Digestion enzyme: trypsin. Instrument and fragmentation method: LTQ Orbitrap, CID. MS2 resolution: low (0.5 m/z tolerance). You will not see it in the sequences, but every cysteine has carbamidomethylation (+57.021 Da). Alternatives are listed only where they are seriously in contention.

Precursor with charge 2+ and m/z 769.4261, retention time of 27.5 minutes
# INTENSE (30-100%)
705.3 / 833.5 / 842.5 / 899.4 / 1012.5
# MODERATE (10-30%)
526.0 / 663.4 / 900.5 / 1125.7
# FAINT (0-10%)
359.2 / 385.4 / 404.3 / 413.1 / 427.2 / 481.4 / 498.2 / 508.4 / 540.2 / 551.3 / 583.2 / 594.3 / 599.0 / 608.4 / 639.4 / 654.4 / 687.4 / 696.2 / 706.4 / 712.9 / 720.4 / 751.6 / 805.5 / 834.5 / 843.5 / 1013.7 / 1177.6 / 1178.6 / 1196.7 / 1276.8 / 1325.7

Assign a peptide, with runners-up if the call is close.
IVEAILGHPGFAASR
Estimated confidence: 0.99
Not ruled out: -

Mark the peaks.
404.3	y4
551.3	y5
608.4	y6
705.3	y7
842.5	y8
899.4	y9
1012.5	y10
1125.7	y11
1196.7	y12
599.0	y12++
1325.7	y13
663.4	y13++
712.9	y14++
413.1	b4
526.0	b5
639.4	b6
696.2	b7
833.5	b8
1276.8	b13
687.4	y7-H2O
1178.6	y12-H2O
508.4	b5-H2O
385.4	a4
805.5	a8
1177.6	a12
706.4	y7 iso1
834.5	b8 iso1
843.5	y8 iso1
900.5	y9 iso1
1013.7	y10 iso1

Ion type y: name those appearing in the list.
y4, y5, y6, y7, y8, y9, y10, y11, y12, y13 and y14.

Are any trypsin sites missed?
Zero missed sites.